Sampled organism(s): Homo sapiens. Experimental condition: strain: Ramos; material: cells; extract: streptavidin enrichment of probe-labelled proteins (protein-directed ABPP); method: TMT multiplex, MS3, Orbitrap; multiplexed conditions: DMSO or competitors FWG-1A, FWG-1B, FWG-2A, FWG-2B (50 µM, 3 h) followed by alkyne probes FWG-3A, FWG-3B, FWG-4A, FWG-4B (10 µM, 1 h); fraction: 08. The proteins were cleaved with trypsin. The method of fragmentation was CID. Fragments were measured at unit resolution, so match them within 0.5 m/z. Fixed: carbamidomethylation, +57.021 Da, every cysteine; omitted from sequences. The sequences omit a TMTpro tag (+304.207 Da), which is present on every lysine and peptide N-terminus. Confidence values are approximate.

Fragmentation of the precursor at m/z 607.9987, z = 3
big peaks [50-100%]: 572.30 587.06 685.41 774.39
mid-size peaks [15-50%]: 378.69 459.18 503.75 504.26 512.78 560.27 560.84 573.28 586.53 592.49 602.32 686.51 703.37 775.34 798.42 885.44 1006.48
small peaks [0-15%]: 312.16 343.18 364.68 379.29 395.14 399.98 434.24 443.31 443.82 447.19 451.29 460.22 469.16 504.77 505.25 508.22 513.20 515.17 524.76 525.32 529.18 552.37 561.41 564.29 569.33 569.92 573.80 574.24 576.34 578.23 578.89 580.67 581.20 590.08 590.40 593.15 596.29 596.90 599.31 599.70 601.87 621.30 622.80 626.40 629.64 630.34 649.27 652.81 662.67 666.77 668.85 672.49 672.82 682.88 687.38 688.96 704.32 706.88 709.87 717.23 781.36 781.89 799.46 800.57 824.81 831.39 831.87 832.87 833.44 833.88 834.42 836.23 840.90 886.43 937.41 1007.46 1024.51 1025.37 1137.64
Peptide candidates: {"EAPTAYSLLIM(+15.99)HR": "firm, 99%"}
Formula: C75[13C]7H133N19[15N]2O23S; Calculated mass: 1820.9779 Da; Explained intensity: 40%; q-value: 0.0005; From protein: Amidophosphoribosyltransferase (PPAT, Q06203); Taxon: Homo sapiens; Measured neutral mass: 1820.974 Da
Ion assignments:
| m/z | ion |
|---|---|
| 312.16 | y2 |
| 434.24 | b1 |
| 443.31 | y7^2 |
| 459.18 | y3 |
| 469.16 | b6^2 |
| 503.75 | b7-18^2 |
| 512.78 | b7^2 |
| 524.76 | y8^2 |
| 560.27 | y9^2 or b8-18^2 |
| 572.30 | y4 |
| 573.28 | y4+i |
| 602.32 | b3 |
| 685.41 | y5 |
| 703.37 | b4 |
| 704.32 | b4+i |
| 774.39 | b5 |
| 775.34 | b5+i |
| 798.42 | y6 |
| 885.44 | y7 |
| 886.43 | y7+i |
| 937.41 | b6 |
| 1006.48 | b7-18 |
| 1007.46 | b7-18+i |
| 1024.51 | b7 |
| 1137.64 | b8 |